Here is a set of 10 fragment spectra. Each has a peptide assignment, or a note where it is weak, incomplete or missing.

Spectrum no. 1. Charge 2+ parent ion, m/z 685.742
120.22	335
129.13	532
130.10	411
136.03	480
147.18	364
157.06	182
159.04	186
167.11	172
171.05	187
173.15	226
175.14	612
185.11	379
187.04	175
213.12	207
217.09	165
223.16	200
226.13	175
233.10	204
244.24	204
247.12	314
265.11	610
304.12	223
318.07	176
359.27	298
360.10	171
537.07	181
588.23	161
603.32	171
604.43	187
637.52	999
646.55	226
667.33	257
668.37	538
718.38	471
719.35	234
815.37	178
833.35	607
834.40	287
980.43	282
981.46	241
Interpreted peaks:
- 175.14: y1 +R
- 304.12: y2 +E
- 157.06: y1-H2O
- 603.32: y5-H3PO4
- 718.38: y6-H3PO4
- 833.35: y7-H3PO4
- 980.43: y8-H3PO4
- 537.07: b4-H2O
- 265.11: a2
- 120.22: immonium F
- 136.03: immonium Y
- 719.35: y6-H3PO4 isotope
- 834.40: y7-H3PO4 isotope
Candidate: EYFDDS[Phospho]TEER (moderate, 70%); else EYFDDST[Phospho]EER (very weak, 30%)
Localization is not certain.
Taxon: Mus musculus

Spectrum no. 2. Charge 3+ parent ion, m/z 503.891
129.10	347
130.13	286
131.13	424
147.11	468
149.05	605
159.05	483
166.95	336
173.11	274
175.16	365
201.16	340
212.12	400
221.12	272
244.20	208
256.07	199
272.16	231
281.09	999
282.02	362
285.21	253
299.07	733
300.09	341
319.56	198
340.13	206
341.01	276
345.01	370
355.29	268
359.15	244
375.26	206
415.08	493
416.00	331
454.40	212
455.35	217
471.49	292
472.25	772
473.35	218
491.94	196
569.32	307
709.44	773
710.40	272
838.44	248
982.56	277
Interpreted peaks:
- 175.16: y1 +R
- 375.26: y3 +SL
- 472.25: y4 +P
- 569.32: y5 +P
- 285.21: y5 2+
- 159.05: b2 +AS
- 244.20: b6 2+
- 454.40: y4-H2O
- 455.35: y4-NH3
- 355.29: y7-H3PO4 2+
- 838.44: y8-H3PO4
- 982.56: y10-H3PO4
- 491.94: y10-H3PO4 2+
- 212.12: b3-H2O
- 131.13: a2
- 473.35: y4 isotope
Candidate: ASAAEGSEAS[Phospho]PPSLR (very strong, 98%)
Monoisotopic mass: 1508.6508 Da
Intensity explained: 35%
Taxon: Mus musculus
Stretches of unproven order: A1-S2, A3-G6, S7-S10, S13-L14

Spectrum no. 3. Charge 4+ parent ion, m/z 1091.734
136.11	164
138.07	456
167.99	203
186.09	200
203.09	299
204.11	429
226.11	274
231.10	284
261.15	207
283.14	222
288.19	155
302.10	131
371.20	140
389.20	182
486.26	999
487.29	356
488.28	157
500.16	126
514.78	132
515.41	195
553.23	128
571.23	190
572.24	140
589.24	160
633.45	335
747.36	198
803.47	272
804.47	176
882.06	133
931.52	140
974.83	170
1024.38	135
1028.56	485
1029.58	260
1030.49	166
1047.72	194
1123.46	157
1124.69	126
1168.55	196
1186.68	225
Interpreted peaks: none
Candidate: unknown

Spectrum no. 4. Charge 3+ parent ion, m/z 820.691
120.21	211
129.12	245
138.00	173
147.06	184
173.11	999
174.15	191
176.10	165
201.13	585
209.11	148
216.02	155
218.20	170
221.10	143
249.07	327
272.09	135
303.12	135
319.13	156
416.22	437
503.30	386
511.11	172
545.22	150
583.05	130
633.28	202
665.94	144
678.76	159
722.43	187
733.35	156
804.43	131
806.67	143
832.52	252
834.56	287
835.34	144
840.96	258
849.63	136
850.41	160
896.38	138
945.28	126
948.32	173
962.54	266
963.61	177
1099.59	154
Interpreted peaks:
- 147.06: y1 +K
- 218.20: y2 +A
- 319.13: y3 +T
- 416.22: y4 +P
- 503.30: y5 +S
- 733.35: y7 +TE
- 834.56: y8 +T
- 962.54: y9 +Q
- 1099.59: y10 +H
- 678.76: y13 2+ +GEA
- 201.13: b2 +SL
- 129.12: y1-H2O
- 806.67: y16-H3PO4 2+
- 173.11: a2
- 120.21: immonium F
- 963.61: y9 isotope
Candidate: SLFTSQSS[Phospho]GEGEAHQTTESPTAK (weak, 45%); else SLFTSQS[Phospho]SGEGEAHQTTESPTAK (very weak, 25%); else SLFT[Phospho]SQSSGEGEAHQTTESPTAK (very weak, 15%); else SLFTS[Phospho]QSSGEGEAHQTTESPTAK (very weak, 10%)
Localization is not certain.
Taxon: Mus musculus

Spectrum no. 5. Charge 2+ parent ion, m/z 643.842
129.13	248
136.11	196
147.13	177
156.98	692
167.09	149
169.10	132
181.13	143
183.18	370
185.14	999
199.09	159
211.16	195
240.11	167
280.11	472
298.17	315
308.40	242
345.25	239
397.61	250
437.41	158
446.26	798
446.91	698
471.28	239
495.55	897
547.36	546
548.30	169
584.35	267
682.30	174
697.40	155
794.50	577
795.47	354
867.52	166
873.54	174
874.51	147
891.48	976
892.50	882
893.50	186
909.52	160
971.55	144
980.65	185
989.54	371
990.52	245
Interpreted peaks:
- 147.13: y1 +K
- 345.25: y3 +PT
- 682.30: y6 +LGS[Phospho]
- 795.47: y7 +I
- 892.50: y8 +P
- 446.91: y8 2+
- 989.54: y9 +P
- 495.55: y9 2+
- 185.14: b2 +SP
- 298.17: b3 +L
- 129.13: y1-H2O
- 471.28: y5-H3PO4
- 584.35: y6-H3PO4
- 697.40: y7-H3PO4
- 794.50: y8-H3PO4
- 891.48: y9-H3PO4
- 971.55: y9-H2O
- 446.26: y9-H3PO4 2+
- 167.09: b2-H2O
- 280.11: b3-H2O
- 893.50: y8 isotope
- 990.52: y9 isotope
Candidate: SPLPPILGS[Phospho]PTK (strong, 85%); else SPLPPILGSPT[Phospho]K (very weak, 10%)
Localization is not certain.
Monoisotopic mass: 1285.6683 Da
Intensity explained: 69%
Taxon: Mus musculus
Stretches of unproven order: S1-P2, L7-S9, P10-T11

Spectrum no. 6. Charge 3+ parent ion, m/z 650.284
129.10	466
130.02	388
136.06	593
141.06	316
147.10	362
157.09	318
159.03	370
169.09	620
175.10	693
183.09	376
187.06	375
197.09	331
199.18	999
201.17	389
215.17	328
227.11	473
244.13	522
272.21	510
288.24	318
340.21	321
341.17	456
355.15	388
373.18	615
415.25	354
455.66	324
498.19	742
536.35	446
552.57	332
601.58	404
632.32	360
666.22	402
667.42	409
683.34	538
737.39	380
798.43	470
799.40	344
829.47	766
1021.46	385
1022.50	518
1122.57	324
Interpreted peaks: none
Candidate: unidentified

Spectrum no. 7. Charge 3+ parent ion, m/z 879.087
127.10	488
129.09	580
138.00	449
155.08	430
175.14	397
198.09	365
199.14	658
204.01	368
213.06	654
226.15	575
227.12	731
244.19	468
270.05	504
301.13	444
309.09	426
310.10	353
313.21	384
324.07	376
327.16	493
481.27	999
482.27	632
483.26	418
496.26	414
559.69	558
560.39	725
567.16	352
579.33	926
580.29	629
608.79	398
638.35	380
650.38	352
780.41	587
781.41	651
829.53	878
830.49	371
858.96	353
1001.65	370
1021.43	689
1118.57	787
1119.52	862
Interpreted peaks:
- 244.19: y2 +PK
- 579.33: y5 +PAS[Phospho]
- 650.38: y6 +A
- 1119.52: y11
- 1021.43: y20 2+
- 155.08: b2 +GP
- 270.05: b3 +D
- 496.26: b5 +PE
- 129.09: y1-H2O
- 226.15: y2-H2O
- 313.21: y3-H3PO4
- 481.27: y5-H3PO4
- 1118.57: y12-H3PO4
- 127.10: a2
Candidate: GPDPEPTQPGTVKNPPEAATAPAS[Phospho]PK at M+1 (very strong, 98%)
Monoisotopic mass: 2633.2374 Da
Intensity explained: 39%
Taxon: Mus musculus
Stretches of unproven order: G1-P2, P4-E5, T7-P15, P16-T20, P22-S24, P25-K26

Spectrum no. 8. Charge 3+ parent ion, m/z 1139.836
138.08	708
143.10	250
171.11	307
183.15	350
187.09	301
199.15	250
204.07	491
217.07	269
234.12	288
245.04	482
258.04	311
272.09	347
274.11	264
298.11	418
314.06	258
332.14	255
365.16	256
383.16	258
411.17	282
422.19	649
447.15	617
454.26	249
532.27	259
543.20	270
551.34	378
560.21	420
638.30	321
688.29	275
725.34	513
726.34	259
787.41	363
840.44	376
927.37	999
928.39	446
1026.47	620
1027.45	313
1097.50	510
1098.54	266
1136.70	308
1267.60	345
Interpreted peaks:
- 234.12: y2 +SK
- 365.16: y3 +M
- 183.15: y3 2+
- 422.19: y4 +G
- 551.34: y5 +E
- 638.30: y6 +S
- 725.34: y7 +S
- 840.44: y8 +D
- 927.37: y9 +S
- 1026.47: y10 +V
- 1097.50: y11 +A
- 1267.60: y13 +GL
- 245.04: b2 +DE
- 332.14: b3 +S
- 447.15: b4 +D
- 560.21: b5 +L
- 688.29: b6 +Q
- 787.41: b7 +V
- 314.06: b3-H2O
- 543.20: b5-NH3
- 217.07: a2
- 532.27: a5
- 726.34: y7 isotope
- 928.39: y9 isotope
- 1027.45: y10 isotope
- 1098.54: y11 isotope
Candidate: DESDLQVS[Phospho]PQDGTLSAVAQEGLAVSDSSEGMSK (weak, 55%); else DESDLQVSPQDGTLS[Phospho]AVAQEGLAVSDSSEGMSK (very weak, 25%); else DESDLQVSPQDGT[Phospho]LSAVAQEGLAVSDSSEGMSK (very weak, 15%)
Localization is not certain.
Taxon: Mus musculus

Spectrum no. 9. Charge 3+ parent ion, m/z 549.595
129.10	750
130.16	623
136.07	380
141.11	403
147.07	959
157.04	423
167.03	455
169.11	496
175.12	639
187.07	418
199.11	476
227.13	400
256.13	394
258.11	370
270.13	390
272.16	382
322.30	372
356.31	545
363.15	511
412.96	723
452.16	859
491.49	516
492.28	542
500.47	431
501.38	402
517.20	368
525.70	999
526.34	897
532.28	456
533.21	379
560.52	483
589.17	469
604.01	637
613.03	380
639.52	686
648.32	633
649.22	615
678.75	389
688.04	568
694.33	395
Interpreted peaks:
- 175.12: y1 +R
- 272.16: y2 +P
- 525.70: y8 2+
- 613.03: y10 2+ +SS
- 648.32: y11 2+ +A
- 694.33: b7
- 227.13: a2
- 157.04: b2-H3PO4 or y1-H2O
- 517.20: p-H3PO4 3+
Candidate: SS[Phospho]PASSPELPWRPR (moderate, 70%); else S[Phospho]SPASSPELPWRPR (very weak, 20%); else SSPASS[Phospho]PELPWRPR (very weak, 10%)
Localization is not certain.
Taxon: Mus musculus

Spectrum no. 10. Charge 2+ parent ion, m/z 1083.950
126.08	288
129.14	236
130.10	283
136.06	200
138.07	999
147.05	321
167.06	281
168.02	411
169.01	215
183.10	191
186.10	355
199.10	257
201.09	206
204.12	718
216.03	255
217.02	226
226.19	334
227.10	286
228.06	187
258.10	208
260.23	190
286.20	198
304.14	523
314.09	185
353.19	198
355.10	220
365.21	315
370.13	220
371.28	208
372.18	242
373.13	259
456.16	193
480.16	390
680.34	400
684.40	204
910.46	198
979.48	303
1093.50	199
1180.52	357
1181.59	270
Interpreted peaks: none
Candidate: none found

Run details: The specimen is from Mus musculus. Instrument | Orbitrap Fusion Lumos. Fragment masses are of low resolution, good to about 0.5 m/z.